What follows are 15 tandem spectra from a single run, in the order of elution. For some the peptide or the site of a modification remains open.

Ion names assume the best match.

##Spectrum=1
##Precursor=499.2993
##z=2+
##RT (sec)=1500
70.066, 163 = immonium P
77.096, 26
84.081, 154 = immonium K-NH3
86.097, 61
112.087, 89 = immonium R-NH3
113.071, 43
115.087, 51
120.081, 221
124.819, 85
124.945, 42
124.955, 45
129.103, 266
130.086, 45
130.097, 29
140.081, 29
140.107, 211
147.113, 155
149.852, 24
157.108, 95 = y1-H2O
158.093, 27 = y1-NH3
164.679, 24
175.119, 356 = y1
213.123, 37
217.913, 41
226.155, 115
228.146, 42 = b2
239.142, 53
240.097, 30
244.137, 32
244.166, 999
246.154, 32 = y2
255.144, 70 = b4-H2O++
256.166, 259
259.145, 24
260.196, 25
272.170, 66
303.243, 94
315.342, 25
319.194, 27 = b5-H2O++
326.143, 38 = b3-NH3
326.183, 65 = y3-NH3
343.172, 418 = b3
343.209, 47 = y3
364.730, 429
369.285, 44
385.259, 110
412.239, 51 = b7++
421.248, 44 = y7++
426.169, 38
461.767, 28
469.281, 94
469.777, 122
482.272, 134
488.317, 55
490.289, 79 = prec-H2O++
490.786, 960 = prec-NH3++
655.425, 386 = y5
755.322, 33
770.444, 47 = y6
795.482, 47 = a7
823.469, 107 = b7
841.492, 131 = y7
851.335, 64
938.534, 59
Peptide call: RADK(prop)KPAR, probability 0.50; RADKK(prop)PAR, probability 0.35

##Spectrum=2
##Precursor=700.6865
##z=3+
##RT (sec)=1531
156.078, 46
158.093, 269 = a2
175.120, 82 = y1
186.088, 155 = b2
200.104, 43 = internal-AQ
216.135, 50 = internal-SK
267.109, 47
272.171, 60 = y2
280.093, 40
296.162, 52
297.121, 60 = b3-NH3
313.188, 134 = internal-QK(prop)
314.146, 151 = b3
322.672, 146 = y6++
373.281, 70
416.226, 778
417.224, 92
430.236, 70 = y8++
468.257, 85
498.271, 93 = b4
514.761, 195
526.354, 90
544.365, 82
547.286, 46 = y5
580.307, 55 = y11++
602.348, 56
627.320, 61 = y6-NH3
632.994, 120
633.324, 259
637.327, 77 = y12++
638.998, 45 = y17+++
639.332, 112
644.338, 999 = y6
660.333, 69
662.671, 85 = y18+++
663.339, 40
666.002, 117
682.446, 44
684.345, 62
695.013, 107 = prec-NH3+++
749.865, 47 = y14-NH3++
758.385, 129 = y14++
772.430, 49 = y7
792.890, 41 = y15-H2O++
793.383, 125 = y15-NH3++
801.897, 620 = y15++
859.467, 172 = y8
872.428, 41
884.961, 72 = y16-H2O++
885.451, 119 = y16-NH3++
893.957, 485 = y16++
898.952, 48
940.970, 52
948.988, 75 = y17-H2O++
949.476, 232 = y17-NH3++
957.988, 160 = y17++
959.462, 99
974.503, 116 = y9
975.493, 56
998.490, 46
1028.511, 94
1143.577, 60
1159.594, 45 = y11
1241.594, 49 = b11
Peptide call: NAQK(prop)SNQNGKDSKPSSTPR, probability 0.90

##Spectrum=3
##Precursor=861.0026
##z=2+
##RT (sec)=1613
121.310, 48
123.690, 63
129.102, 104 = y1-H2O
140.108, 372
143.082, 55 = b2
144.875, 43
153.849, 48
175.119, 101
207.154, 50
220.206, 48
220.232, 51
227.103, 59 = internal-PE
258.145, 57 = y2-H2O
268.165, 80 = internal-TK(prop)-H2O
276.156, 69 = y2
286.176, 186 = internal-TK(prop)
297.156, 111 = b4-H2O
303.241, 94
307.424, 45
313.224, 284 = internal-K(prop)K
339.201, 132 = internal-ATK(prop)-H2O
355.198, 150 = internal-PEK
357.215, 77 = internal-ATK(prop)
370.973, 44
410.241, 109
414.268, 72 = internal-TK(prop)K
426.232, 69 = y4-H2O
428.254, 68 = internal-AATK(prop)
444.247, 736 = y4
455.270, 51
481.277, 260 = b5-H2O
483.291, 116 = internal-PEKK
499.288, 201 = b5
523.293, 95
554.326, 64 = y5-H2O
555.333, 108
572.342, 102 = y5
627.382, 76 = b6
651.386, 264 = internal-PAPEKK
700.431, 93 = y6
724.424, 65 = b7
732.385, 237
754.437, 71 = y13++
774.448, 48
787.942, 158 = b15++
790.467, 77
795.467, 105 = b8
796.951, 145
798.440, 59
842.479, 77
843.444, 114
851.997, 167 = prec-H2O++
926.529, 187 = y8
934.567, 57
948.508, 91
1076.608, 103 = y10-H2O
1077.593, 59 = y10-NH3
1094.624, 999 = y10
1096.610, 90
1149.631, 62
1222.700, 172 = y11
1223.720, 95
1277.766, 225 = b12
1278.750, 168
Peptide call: AAATK(prop)KPAPEKKPAEK, probability 0.90

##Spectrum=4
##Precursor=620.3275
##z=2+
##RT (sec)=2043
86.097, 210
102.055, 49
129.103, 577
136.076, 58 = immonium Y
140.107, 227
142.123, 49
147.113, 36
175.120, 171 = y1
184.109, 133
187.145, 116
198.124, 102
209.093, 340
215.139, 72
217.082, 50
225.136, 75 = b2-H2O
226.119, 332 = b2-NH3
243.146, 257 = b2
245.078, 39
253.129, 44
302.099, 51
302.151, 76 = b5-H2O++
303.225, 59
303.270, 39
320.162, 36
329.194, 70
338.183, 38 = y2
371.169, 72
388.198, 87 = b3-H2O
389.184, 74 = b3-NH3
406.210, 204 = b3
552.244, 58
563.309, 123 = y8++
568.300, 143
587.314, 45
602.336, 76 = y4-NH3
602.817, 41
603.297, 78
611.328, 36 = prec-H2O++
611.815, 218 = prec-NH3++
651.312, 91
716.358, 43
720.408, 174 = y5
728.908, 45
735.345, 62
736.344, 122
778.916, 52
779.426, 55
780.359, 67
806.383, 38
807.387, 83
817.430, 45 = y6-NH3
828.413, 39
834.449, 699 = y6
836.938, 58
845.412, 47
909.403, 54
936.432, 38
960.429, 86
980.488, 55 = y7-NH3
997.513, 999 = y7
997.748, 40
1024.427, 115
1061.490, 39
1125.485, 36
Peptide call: NKYNTPK(prop)YR, probability 0.90

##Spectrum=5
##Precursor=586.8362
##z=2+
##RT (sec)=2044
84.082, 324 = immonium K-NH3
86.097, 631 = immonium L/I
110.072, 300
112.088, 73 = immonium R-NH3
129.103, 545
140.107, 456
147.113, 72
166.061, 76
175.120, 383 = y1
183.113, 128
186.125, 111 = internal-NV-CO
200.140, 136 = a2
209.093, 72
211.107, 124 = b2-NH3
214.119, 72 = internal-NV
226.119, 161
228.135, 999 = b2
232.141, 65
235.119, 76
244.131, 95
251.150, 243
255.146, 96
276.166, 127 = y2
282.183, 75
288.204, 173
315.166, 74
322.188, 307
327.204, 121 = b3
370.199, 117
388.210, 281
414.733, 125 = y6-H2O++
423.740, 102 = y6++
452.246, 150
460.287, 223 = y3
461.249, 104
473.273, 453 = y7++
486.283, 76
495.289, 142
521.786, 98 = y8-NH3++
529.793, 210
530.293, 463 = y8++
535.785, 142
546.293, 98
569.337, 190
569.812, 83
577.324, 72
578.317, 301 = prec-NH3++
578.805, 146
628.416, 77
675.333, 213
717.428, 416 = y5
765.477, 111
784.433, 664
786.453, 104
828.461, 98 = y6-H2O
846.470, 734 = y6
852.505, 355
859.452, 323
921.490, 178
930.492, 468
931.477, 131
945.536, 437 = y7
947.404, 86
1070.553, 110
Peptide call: LNVEEKK(prop)TR, probability 0.85

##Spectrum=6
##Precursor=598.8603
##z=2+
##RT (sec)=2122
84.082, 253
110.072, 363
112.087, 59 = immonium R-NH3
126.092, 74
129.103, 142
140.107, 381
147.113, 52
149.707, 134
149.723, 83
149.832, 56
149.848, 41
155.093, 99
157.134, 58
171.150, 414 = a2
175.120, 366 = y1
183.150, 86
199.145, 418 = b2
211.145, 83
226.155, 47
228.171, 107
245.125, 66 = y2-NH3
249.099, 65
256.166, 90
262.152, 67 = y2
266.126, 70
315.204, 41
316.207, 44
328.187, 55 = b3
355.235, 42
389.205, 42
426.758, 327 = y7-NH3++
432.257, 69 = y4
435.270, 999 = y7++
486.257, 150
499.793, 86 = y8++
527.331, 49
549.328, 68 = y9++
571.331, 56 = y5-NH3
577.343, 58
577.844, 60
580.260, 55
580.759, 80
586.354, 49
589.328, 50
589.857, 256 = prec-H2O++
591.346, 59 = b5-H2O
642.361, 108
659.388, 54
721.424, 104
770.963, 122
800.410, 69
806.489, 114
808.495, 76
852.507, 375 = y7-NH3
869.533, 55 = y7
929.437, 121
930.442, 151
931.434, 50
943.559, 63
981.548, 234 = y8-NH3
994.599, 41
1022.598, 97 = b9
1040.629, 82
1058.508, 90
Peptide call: VVEPK(prop)RAVSR, probability 0.85

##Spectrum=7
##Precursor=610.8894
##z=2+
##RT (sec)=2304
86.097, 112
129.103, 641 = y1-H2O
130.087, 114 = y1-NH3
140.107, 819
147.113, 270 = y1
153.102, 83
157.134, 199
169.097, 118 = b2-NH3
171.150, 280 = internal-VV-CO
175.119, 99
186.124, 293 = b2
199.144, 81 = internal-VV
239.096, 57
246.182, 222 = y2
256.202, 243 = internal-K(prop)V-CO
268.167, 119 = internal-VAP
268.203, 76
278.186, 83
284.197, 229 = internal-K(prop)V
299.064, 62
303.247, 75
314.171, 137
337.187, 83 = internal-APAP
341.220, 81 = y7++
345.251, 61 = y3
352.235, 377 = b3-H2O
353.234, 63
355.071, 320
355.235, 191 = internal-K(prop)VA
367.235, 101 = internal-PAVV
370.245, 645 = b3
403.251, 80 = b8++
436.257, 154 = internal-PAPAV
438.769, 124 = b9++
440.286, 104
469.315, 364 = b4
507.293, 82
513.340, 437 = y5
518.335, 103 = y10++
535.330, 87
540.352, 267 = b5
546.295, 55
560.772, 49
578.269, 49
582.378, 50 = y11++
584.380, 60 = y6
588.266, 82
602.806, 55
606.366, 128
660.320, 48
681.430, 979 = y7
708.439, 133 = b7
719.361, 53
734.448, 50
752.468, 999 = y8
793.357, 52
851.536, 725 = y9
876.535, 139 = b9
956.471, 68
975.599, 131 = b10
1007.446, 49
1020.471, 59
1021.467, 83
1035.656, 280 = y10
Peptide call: GKK(prop)VAPAPAVVK, probability 0.90

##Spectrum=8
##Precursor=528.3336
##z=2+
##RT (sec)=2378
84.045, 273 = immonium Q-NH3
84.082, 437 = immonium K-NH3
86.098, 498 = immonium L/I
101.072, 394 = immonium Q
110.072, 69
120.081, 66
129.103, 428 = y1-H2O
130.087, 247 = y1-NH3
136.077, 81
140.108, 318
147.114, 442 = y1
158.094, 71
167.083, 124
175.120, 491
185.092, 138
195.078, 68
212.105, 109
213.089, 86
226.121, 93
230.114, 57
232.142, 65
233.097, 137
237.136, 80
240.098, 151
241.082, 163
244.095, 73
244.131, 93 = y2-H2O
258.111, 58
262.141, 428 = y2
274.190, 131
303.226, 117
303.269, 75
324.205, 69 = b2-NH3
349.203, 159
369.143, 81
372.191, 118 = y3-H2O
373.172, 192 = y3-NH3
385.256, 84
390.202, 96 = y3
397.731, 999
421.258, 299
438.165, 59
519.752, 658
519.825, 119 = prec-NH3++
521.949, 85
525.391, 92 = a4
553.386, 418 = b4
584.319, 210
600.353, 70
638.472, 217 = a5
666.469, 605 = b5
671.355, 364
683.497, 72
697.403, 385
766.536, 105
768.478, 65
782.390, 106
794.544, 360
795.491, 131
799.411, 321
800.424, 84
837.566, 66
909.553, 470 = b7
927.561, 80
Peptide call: K(prop)RLVIQDK, probability 0.90

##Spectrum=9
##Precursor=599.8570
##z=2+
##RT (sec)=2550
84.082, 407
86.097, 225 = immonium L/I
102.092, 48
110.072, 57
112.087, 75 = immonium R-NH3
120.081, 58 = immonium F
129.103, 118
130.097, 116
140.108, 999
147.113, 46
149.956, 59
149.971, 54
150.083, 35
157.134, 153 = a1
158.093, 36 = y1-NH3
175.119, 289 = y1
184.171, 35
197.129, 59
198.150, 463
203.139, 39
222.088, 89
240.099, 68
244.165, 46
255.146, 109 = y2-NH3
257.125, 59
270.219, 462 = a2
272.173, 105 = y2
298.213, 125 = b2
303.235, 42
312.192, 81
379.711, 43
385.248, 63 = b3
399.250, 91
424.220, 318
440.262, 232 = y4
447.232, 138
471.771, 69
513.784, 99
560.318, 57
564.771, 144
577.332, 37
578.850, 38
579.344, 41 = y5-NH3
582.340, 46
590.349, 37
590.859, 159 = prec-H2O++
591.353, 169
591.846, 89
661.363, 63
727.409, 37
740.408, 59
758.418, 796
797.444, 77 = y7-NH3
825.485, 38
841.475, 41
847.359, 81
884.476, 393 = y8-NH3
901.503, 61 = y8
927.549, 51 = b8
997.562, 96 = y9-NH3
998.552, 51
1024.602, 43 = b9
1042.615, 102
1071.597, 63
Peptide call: K(prop)LSAFRPAPR, probability 0.90

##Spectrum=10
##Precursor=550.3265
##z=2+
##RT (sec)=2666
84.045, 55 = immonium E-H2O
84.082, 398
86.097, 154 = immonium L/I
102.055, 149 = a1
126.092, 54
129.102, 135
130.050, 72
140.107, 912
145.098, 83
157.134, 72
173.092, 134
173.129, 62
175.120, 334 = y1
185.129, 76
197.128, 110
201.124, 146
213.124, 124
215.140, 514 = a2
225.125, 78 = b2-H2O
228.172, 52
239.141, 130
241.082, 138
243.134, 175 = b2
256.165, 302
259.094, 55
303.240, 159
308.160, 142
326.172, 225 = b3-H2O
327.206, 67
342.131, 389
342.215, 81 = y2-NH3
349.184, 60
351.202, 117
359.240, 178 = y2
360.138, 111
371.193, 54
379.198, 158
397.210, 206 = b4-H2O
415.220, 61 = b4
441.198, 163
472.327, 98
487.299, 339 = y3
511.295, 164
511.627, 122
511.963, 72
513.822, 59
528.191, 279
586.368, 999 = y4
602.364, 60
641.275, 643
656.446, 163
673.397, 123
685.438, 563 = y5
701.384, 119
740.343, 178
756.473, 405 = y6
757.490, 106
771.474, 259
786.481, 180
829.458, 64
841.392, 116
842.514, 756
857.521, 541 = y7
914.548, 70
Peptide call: ELTAVVQK(prop)R, probability 0.90

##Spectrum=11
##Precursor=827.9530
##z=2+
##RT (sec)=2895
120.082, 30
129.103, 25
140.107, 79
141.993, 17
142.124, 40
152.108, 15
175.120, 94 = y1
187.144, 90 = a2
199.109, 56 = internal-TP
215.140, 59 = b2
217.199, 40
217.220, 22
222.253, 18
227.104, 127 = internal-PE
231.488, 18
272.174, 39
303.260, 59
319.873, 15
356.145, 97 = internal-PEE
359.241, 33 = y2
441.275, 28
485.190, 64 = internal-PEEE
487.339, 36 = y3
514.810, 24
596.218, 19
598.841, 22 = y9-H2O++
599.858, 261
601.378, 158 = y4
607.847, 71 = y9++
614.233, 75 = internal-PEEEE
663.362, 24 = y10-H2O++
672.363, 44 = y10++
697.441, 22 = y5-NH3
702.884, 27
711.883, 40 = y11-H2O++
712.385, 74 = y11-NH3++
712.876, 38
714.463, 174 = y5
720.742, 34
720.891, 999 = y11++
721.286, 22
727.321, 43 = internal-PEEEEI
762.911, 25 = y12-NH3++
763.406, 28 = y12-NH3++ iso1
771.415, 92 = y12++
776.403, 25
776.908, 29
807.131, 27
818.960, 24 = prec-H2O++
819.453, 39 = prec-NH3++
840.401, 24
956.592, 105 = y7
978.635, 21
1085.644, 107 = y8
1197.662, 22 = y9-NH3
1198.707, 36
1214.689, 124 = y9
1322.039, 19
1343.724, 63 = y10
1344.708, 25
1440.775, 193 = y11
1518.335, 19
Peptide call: LTPEEEEILNKK(prop)R, probability 0.80; LTPEEEEILNK(prop)KR, probability 0.05

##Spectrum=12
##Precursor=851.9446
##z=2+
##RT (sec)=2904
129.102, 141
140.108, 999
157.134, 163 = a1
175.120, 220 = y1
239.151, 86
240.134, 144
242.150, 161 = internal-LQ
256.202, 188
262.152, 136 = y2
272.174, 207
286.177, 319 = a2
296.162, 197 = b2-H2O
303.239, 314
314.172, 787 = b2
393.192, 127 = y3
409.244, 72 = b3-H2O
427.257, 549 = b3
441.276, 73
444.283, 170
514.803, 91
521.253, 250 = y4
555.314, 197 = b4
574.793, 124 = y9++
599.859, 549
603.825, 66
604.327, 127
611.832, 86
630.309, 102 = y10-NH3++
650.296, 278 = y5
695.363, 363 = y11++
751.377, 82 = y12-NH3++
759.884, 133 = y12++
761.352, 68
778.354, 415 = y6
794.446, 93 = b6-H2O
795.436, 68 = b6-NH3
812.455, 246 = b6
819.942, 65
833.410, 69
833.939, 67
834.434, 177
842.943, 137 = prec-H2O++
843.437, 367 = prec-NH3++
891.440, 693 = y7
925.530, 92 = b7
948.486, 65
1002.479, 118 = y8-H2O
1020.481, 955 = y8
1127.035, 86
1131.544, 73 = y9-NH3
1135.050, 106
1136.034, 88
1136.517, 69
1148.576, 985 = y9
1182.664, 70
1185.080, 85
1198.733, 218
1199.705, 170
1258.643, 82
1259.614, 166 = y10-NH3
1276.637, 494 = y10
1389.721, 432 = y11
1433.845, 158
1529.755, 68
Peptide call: K(prop)ELQKELQEQMSR, probability 0.60; (prop)-KELQKELQEQMSR, probability 0.30

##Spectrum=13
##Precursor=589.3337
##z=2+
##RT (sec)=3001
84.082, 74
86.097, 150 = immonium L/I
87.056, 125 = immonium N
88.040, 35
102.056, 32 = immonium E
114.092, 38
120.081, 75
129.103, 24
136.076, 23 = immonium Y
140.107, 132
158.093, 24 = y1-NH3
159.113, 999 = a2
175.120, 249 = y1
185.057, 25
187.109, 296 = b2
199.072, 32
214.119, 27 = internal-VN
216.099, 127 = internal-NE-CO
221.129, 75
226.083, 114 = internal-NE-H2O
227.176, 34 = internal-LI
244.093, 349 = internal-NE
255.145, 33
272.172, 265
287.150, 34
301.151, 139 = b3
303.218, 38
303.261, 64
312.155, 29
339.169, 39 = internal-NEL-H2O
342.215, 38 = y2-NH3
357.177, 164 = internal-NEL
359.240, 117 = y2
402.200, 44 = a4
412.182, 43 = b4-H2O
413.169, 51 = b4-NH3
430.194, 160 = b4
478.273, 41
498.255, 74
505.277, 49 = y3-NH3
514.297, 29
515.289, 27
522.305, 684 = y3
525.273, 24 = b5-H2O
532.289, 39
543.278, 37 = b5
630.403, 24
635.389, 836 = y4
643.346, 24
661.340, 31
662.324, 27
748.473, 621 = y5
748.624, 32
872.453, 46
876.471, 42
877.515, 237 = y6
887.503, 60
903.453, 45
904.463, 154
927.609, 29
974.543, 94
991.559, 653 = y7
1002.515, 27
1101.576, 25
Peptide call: SVNELIYK(prop)R, probability 0.90

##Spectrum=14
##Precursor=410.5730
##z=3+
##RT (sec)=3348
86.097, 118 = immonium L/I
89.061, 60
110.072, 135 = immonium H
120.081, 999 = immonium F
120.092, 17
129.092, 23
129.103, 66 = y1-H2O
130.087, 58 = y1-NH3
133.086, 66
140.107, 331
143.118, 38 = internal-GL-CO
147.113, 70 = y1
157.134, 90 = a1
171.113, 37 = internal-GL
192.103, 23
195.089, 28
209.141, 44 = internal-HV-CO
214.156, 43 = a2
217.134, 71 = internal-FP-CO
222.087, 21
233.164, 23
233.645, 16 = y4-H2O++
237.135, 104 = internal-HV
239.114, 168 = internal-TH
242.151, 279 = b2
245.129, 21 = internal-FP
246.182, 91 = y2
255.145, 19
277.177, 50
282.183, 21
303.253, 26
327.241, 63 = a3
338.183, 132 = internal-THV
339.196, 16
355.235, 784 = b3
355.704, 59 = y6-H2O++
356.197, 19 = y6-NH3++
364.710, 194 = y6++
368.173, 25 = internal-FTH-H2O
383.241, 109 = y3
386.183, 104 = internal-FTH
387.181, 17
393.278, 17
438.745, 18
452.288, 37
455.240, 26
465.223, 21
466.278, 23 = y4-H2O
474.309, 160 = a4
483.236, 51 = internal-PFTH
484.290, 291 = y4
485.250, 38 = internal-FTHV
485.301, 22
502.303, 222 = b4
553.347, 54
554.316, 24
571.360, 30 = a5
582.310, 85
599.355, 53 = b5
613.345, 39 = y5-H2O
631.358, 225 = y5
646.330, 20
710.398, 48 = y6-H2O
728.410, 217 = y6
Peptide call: K(prop)GLFPFTHVK, probability 0.85

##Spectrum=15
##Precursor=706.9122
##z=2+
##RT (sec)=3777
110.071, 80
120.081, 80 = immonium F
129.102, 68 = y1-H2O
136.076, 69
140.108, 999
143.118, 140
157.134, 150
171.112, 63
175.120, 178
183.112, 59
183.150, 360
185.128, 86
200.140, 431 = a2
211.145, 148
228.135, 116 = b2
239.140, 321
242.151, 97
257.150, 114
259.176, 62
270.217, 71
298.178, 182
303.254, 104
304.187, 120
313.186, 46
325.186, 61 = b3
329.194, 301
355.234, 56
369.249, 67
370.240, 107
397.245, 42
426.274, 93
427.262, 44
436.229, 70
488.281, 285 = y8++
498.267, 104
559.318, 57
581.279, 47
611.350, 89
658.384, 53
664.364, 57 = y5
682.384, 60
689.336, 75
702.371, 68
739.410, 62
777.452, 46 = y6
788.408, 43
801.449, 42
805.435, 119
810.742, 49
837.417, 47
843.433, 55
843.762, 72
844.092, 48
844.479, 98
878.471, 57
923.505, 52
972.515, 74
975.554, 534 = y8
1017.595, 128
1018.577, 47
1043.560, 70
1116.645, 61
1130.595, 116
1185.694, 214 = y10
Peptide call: NIPIPTLK(prop)DFAK, probability 0.35; NIPIPTLKDFAK(prop), probability 0.05

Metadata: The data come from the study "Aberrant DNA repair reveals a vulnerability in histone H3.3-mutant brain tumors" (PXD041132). The sample originates from Homo sapiens. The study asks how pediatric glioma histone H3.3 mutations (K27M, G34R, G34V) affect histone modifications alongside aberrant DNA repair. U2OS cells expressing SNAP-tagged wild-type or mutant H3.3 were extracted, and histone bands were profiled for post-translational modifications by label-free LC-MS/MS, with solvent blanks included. Total extracts run on SDS-PAGE; histone and SNAP-H3.3 bands excised, propionylated, trypsin digested, C8 StageTip cleaned; C18 nanoLC 50-min gradient, Q Exactive HF DDA top10. The sample: strain: U2OS; material: cells (histone gel bands from total extract). Proteins were cut into peptides with trypsin. These are HCD spectra acquired on Q Exactive HF.